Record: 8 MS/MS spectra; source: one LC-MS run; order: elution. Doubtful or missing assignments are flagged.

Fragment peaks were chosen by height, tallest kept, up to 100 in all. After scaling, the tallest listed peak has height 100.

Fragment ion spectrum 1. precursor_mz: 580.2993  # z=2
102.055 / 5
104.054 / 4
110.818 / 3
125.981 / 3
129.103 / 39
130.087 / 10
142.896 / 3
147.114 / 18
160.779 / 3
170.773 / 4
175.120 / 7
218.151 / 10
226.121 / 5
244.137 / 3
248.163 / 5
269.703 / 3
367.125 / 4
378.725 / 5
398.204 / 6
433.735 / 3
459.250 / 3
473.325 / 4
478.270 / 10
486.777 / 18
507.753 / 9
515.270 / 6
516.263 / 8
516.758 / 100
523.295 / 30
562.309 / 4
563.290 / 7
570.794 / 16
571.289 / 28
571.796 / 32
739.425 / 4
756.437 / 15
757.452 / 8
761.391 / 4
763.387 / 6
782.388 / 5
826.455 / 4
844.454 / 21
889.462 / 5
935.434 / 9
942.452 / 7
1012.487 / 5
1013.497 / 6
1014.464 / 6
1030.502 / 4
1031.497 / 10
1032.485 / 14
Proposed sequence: KPGNAQGQMTK
Confidence: very likely
Elemental formula: C47H82N16O16S
Peak annotations: 104.054 -> M immonium, 129.103 -> y(1)-H2O+, 130.087 -> y(1)-NH3+, 147.114 -> y(1)+, 226.121 -> b(5)-NH3++, 248.163 -> y(2)+, 507.753 -> y(10)-NH3++, 516.263 -> y(10)++, 571.289 -> parent-H2O++, 571.796 -> parent-NH3++, 763.387 -> y(7)+, 1013.497 -> b(10)+, 1014.464 -> y(10)-NH3+, 1031.497 -> y(10)+

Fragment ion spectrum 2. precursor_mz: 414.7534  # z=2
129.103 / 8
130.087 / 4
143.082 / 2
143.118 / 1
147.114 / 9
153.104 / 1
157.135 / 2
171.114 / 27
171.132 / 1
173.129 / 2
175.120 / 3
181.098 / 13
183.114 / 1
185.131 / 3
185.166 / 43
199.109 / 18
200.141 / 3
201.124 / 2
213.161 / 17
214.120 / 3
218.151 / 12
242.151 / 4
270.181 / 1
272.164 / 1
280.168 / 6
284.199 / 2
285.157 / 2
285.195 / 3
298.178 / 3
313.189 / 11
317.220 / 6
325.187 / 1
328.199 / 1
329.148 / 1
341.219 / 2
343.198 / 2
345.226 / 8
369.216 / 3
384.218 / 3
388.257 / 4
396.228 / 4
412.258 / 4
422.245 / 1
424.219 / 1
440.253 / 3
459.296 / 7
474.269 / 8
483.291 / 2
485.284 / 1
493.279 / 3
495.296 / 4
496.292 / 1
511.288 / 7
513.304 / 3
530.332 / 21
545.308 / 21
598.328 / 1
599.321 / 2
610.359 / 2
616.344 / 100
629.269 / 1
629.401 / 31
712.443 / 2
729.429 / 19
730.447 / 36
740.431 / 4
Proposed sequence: VLAAEGIR
Confidence: near certain
Elemental formula: C36H65N11O11
Peak annotations: 143.082 -> internal-AA, 143.118 -> internal-GI-CO, 157.135 -> internal-LA-CO, 171.114 -> internal-GI, 175.120 -> y(1)+, 185.131 -> internal-LA, 185.166 -> a(2)+, 213.161 -> b(2)+, 284.199 -> b(3)+, 328.199 -> y(3)-NH3+, 329.148 -> internal-AAEG, 345.226 -> y(3)+, 474.269 -> y(4)+, 545.308 -> y(5)+, 598.328 -> y(6)-H2O+, 599.321 -> y(6)-NH3+, 616.344 -> y(6)+, 729.429 -> y(7)+

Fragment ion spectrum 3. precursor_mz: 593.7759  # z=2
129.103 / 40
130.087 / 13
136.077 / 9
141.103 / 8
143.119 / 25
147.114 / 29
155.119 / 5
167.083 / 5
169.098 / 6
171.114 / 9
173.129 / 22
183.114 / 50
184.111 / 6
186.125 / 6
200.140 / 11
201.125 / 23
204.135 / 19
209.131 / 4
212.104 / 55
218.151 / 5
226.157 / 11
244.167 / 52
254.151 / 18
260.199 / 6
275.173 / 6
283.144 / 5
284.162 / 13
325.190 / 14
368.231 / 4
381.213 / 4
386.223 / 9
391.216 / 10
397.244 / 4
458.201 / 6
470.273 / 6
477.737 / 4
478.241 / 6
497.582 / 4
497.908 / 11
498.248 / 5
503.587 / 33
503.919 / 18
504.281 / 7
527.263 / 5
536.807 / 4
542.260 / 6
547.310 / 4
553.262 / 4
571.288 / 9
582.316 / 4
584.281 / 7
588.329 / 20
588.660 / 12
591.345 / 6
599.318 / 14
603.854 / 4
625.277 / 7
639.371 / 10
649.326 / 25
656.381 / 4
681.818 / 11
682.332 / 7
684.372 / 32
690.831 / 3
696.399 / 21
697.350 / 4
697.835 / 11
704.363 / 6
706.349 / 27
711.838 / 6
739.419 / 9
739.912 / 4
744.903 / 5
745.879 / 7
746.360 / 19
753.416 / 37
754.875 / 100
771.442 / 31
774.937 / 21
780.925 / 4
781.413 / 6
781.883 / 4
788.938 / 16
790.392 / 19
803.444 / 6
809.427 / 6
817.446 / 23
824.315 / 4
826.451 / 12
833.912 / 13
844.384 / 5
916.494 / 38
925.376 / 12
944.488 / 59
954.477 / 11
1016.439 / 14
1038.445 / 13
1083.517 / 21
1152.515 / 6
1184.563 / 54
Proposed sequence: GLGDYQGDYKA
Confidence: very likely
Elemental formula: C52H75N13O19
Peak annotations: 136.077 -> Y immonium, 143.119 -> a(2)+, 171.114 -> b(2)+, 200.140 -> a(3)+, 201.125 -> y(2)-NH3+, 218.151 -> y(2)+, 381.213 -> y(3)+, 553.262 -> y(5)+, 844.384 -> y(7)+, 1016.439 -> y(9)+
Probably co-isolated: GREDILPYPK, charge 2, m/z 594.33; its peaks: 147.114 -> y(1)+, 244.167 -> y(2)+, 458.201 -> b(4)+, 504.281 -> y(4)+, 571.288 -> b(5)+, 684.372 -> b(6)+, 944.488 -> b(8)+

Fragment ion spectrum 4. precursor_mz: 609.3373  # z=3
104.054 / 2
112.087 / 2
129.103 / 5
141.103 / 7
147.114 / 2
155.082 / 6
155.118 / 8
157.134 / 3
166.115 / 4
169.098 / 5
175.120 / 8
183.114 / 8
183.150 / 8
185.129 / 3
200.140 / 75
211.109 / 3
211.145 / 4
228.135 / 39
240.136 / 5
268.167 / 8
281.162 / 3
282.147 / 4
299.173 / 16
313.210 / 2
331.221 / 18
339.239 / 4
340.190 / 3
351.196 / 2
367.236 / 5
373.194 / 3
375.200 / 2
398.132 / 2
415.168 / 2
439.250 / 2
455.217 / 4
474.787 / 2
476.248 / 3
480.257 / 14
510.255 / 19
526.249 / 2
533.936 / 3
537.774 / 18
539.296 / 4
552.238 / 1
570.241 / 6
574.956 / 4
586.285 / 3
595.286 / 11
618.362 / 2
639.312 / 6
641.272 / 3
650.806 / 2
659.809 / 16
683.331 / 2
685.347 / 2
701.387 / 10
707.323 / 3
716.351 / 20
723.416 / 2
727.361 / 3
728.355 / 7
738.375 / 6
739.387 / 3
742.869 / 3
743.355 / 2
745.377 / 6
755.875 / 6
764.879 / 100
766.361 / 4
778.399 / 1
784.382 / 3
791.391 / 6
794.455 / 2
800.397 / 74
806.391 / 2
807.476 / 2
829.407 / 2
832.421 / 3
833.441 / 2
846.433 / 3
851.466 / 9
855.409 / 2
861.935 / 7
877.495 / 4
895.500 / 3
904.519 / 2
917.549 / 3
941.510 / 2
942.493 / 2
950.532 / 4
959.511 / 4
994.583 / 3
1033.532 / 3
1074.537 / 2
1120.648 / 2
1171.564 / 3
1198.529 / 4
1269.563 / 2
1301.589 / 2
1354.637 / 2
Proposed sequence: GVERPAIATVMPTLEGGK
Confidence: very likely
Elemental formula: C79H136N22O25S
Peak annotations: 104.054 -> M immonium, 112.087 -> R-NH3 immonium, 129.103 -> a(2)+, 147.114 -> y(1)+, 351.196 -> y(7)++, 439.250 -> b(9)-H2O++, 539.296 -> b(5)+, 701.387 -> y(7)+, 723.416 -> b(7)+, 794.455 -> b(8)+, 832.421 -> y(8)+, 877.495 -> b(9)-H2O+, 895.500 -> b(9)+, 994.583 -> b(10)+
Probably co-isolated: PGLVLVYTGNGK, charge 2, m/z 609.35; its peaks: 155.082 -> b(2)+, 268.167 -> b(3)+, 367.236 -> b(4)+, 375.200 -> y(4)+, 476.248 -> y(5)+, 639.312 -> y(6)+, 851.466 -> y(8)+, 950.532 -> y(9)+

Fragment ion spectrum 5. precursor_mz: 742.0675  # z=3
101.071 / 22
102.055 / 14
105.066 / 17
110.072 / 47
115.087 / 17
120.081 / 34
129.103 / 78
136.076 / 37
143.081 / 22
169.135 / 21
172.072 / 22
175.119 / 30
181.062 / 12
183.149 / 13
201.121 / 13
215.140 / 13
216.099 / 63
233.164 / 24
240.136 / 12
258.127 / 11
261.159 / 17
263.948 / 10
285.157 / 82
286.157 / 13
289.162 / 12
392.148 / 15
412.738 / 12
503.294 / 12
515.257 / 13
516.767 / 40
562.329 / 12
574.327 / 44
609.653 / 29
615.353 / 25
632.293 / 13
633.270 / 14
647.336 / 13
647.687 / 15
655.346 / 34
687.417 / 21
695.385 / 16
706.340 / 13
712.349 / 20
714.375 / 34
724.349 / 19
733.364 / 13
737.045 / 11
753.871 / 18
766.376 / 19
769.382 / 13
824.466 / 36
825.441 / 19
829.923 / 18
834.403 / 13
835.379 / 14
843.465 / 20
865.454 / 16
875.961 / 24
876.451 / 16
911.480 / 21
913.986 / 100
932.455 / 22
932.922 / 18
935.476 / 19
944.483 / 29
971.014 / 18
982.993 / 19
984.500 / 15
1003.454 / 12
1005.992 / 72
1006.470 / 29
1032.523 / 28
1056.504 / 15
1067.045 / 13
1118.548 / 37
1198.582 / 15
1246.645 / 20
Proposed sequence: NGIIPAKYEDDALHIAAASVR
Confidence: near certain
Elemental formula: C98H158N28O31
Peak annotations: 102.055 -> E immonium, 110.072 -> H immonium, 136.076 -> Y immonium, 172.072 -> b(2)+, 175.119 -> y(1)+, 285.157 -> b(3)+, 412.738 -> y(8)++, 503.294 -> y(5)+, 574.327 -> y(6)+, 687.417 -> y(7)+, 769.382 -> b(14)++, 824.466 -> y(8)+, 829.923 -> y(15)++, 865.454 -> y(16)++, 913.986 -> y(17)++, 1198.582 -> b(11)-H2O+

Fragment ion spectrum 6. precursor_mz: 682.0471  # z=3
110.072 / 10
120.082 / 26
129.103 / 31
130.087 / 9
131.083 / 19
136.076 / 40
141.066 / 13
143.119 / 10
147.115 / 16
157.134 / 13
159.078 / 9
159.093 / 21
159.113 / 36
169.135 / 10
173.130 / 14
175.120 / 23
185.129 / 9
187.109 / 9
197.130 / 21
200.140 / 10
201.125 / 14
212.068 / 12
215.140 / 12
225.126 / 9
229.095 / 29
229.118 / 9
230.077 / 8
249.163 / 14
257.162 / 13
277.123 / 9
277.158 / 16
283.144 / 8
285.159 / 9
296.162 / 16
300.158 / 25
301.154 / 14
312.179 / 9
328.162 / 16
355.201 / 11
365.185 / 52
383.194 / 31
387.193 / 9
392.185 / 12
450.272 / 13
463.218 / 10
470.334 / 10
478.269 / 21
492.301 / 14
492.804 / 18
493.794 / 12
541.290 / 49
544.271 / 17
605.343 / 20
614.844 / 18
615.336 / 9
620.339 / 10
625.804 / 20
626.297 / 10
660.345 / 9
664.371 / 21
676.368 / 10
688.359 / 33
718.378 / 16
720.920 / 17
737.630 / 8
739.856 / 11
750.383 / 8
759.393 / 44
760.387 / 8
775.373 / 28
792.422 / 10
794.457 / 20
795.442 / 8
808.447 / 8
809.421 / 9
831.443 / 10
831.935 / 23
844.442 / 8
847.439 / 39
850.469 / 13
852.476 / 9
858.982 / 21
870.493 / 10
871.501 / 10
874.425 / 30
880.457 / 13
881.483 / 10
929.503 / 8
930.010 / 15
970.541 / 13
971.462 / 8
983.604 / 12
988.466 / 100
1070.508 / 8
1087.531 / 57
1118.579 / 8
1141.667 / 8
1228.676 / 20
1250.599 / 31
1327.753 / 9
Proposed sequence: NNVEFLVSDEAKVEPLIK
Confidence: very likely
Elemental formula: C92H150N22O30
Peak annotations: 120.082 -> F immonium, 129.103 -> y(1)-H2O+, 130.087 -> y(1)-NH3+, 147.115 -> y(1)+, 212.068 -> b(2)-NH3+, 229.095 -> b(2)+, 328.162 -> b(3)+, 470.334 -> y(4)+, 614.844 -> y(11)++, 664.371 -> y(12)++, 676.368 -> parent-NH3+++, 720.920 -> y(13)++, 794.457 -> y(14)++, 850.469 -> y(15)-NH3++, 858.982 -> y(15)++, 1141.667 -> y(10)+, 1228.676 -> y(11)+, 1327.753 -> y(12)+

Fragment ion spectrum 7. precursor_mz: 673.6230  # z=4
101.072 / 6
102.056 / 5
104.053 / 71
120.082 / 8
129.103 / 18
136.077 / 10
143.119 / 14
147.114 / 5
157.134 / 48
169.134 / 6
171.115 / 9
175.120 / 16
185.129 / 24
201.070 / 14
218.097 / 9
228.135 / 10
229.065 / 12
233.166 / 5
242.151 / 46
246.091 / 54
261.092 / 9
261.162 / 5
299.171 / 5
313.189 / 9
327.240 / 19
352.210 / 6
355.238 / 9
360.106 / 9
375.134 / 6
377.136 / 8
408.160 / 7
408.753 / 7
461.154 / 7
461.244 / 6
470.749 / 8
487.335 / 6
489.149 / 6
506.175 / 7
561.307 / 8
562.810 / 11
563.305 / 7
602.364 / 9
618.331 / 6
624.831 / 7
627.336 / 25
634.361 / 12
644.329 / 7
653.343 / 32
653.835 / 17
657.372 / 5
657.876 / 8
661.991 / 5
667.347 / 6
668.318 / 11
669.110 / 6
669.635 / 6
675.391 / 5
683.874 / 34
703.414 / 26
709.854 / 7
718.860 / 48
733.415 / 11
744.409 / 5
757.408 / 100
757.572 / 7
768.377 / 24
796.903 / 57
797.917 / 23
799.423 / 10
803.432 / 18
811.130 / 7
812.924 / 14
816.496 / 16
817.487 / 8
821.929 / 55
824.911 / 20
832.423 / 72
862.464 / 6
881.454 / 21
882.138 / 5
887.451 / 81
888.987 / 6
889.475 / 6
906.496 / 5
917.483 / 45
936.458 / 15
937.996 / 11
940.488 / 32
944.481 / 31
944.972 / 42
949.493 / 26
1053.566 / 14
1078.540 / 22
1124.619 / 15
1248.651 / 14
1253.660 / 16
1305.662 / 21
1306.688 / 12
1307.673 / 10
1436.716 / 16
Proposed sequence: GLAALGPEPLEQEFTPDVLRNRLR
Confidence: toss-up
Peak annotations: 101.072 -> Q immonium, 102.056 -> E immonium, 120.082 -> F immonium, 143.119 -> a(2)+, 171.115 -> b(2)+, 175.120 -> y(1)+, 242.151 -> b(3)+, 313.189 -> b(4)+
Probably co-isolated: MNMEFIEAIHELEKER, charge 3, m/z 673.66; its peaks: 246.091 -> b(2)+, 377.136 -> b(3)+, 506.175 -> b(4)+, 561.307 -> y(4)+, 803.432 -> y(6)+, 940.488 -> y(7)+, 1124.619 -> y(9)+, 1253.660 -> y(10)+

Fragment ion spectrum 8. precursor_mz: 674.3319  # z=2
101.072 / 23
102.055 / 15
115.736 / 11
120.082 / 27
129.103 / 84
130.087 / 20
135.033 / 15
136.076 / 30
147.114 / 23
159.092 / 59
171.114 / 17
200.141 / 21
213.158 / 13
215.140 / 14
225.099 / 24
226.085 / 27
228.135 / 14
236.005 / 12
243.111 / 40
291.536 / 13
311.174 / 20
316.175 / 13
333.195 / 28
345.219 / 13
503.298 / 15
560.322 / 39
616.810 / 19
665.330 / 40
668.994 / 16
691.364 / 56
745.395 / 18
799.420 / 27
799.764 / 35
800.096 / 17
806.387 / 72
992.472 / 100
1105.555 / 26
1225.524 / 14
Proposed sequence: QNIWDMGGLWK
Confidence: near certain
Elemental formula: C62H90N16O16S
Peak annotations: 101.072 -> a(1)+, 129.103 -> y(1)-H2O+, 130.087 -> y(1)-NH3+, 147.114 -> y(1)+, 159.092 -> W immonium, 171.114 -> internal-GL, 200.141 -> internal-NI-CO, 225.099 -> b(2)-H2O+, 226.085 -> b(2)-NH3+, 228.135 -> internal-NI, 243.111 -> b(2)+, 333.195 -> y(2)+, 503.298 -> y(4)+, 560.322 -> y(5)+, 665.330 -> parent-H2O++, 691.364 -> y(6)+, 806.387 -> y(7)+, 992.472 -> y(8)+, 1105.555 -> y(9)+

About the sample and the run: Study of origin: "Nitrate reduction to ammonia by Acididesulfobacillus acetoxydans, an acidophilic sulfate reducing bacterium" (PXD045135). Sampled organism(s): Acididesulfobacillus acetoxydans. Conditions of this sample: strain: DSM 29876; material: cells; medium: anoxic basal medium with glycerol and yeast extract; time: mid-exponential phase; treatment: nitrate as electron acceptor (20 mM nitrate). The peptides come from proteins digested with trypsin. The spectra come from Orbitrap Exploris 480, and fragmentation was by HCD.